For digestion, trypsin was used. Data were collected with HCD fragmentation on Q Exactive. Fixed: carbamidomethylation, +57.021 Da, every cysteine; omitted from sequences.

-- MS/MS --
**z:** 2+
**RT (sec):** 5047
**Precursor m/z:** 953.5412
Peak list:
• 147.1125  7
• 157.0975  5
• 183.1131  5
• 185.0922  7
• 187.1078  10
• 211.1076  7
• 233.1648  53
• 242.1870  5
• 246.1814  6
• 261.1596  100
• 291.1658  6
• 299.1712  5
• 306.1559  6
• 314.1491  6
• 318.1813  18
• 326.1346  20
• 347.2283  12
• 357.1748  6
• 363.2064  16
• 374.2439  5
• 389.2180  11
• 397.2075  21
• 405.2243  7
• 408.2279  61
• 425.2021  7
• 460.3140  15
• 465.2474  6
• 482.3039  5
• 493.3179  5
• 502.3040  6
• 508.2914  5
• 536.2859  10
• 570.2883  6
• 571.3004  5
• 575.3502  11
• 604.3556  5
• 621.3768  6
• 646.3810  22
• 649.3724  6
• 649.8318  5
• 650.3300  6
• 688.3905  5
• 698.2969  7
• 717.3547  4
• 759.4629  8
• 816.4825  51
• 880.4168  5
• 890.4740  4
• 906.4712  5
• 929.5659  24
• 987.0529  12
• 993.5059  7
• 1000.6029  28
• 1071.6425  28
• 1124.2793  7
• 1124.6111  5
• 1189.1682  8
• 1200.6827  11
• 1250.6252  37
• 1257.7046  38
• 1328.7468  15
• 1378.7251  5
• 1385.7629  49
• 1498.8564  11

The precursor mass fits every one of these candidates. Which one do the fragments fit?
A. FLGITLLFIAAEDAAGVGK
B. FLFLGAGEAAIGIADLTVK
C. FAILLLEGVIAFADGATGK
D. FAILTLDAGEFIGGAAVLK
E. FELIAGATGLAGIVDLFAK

B
The b and y ions that match come to 4 for A, 19 for B, 1 for C, 1 for D and 1 for E.

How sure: 99%
Labelled peaks: 147.1125 y1, 233.1648 a2, 246.1814 y2, 261.1596 b2, 299.1712 internal LGAG, 318.1813 internal FLG, 347.2283 y3, 357.1748 internal GIAD, 374.2439 internal LFL, 389.2180 internal FLGA, 408.2279 b3, 460.3140 y4, 621.3768 a6, 646.3810 y6, 649.3724 b6, 759.4629 y7, 816.4825 y8, 906.4712 b9, 929.5659 y9, 1000.6029 y10, 1071.6425 y11, 1200.6827 y12, 1257.7046 y13, 1328.7468 y14, 1385.7629 y15, 1498.8564 y16